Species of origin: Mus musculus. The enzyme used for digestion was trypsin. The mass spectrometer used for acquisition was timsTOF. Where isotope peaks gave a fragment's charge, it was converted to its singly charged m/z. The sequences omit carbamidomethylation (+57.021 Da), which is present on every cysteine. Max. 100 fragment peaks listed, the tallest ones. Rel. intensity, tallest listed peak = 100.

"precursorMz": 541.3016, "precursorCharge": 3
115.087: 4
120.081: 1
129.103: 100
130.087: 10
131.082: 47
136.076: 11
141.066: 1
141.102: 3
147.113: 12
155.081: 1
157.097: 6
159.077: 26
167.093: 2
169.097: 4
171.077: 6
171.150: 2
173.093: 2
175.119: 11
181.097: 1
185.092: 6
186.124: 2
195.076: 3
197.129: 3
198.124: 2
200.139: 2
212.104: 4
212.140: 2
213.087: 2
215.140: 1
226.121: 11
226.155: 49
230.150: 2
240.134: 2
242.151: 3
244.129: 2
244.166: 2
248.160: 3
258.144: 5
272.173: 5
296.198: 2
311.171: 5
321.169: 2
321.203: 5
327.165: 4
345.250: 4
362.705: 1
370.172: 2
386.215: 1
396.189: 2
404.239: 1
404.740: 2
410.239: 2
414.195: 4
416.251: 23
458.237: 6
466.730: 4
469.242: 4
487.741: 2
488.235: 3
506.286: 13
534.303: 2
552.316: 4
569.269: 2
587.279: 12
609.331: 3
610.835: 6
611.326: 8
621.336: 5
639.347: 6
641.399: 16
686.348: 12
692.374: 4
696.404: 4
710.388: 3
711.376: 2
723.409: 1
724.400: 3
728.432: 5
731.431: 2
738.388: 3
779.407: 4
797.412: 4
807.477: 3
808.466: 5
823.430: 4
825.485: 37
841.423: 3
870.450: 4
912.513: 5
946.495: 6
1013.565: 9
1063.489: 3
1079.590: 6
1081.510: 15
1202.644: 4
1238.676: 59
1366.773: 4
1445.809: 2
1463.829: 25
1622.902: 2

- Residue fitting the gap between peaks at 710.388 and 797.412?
  The residue mass of serine (S) is 87.032, which matches the gap of 87.024.

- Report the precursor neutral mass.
  The calculation (m/z − 1.00728) × 3 returns 1620.883 Da.

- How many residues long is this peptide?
  Residue count: 16.

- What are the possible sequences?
  * SAPKPQTSPSPKPATK - 99%

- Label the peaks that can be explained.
  147.113 [y1 +K] | 248.160 [y2 +T] | 416.251 [y4 +PA] | 641.399 [y6 +PK] | 321.203 [y6^2] | 728.432 [y7 +S] | 825.485 [y8 +P] | 912.513 [y9 +S] | 1013.565 [y10 +T] | 1238.676 [y12 +PQ] | 1366.773 [y13 +K] | 1463.829 [y14 +P] | 159.077 [b2 +SA] | 609.331 [b6] | 710.388 [b7 +T] | 797.412 [b8 +S] | 129.103 [y1-H2O] | 130.087 [y1-NH3] | 230.150 [y2-H2O] | 807.477 [y8-H2O] | 404.239 [y8-H2O^2] | 610.835 [y12-H2O^2] | 611.326 [y12-NH3^2] | 1445.809 [y14-H2O] | 723.409 [y14-H2O^2] | 141.066 [b2-H2O] | 692.374 [b7-H2O] | 779.407 [b8-H2O] | 131.082 [a2] | 141.102 [int. AP-CO] | 155.081 [int. AT-H2O] | 157.097 [int. SP-CO] | 169.097 [int. AP] | 173.093 [int. AT] | 185.092 [int. SP] | 198.124 [int. PQ-CO] | 226.121 [int. PQ] | 226.155 [int. PK] | 327.165 [int. PQT] | 410.239 [int. PSPK] | 552.316 [int. PKPQT] | 639.347 [int. PKPQTS]

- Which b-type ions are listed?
  b2, b6, b7 and b8.

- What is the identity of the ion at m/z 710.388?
  m/z 710.388 is identified as b7, representing the first 7 residues (SAPKPQT), charge 1+.

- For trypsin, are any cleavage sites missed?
  No, none.

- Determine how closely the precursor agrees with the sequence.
  The calculated m/z is 541.3018, so the error is -0.3 ppm.